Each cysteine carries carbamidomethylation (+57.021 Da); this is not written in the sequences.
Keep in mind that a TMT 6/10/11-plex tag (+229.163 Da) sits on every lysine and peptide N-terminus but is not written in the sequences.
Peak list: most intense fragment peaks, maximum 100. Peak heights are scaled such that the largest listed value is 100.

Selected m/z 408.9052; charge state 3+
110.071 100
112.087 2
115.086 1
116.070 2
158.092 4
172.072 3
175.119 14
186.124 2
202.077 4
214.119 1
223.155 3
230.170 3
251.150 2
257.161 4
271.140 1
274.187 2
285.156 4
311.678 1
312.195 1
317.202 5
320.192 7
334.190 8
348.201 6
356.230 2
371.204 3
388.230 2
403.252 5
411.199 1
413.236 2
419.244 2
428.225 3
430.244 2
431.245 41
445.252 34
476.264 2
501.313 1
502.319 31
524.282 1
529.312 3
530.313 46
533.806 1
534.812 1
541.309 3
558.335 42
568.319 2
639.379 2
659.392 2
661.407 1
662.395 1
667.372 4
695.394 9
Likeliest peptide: SNVHLGNVR
Match confidence: 0.99
PTMs: only the fixed ones | Elemental formula: C49[13C]4H90N17[15N]O15 | Calculated mass: 1223.6938 Da | Error: +0.0 ppm | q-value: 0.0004 | Peptide ends: one end was not made by the enzyme | Order not shown by the fragments: none
Peak annotations:
* 175.119 = y1
* 274.187 = y2
* 388.230 = y3
* 445.252 = y4
* 558.335 = y5
* 695.394 = y6
* 348.201 = y6^2
* 317.202 = b1
* 431.245 = b2
* 530.313 = b3
* 667.372 = b4
* 334.190 = b4^2
* 419.244 = b6^2
* 476.264 = b7^2
* 158.092 = y1-NH3
* 257.161 = y2-NH3
* 371.204 = y3-NH3
* 428.225 = y4-NH3
* 541.309 = y5-NH3
* 413.236 = b2-H2O
* 403.252 = a2
* 502.319 = a3
* 639.379 = a4
* 172.072 = internal GN
* 186.124 = internal NV-CO
* 214.119 = internal NV
* 223.155 = internal HL-CO
* 251.150 = internal HL
* 271.140 = internal GNV
* 285.156 = internal LGN
* 110.071 = imm. H
* 112.087 = imm. R-NH3
* 230.170 = whole tag

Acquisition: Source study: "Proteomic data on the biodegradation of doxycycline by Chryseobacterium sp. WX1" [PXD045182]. The origin of the sample is Chryseobacterium sp. P567. The sample: strain: WX1; material: cells; time: 24 h; medium: doxycycline degradation medium. Digestion: trypsin. The spectra come from Orbitrap Exploris 480, and fragmentation was by HCD.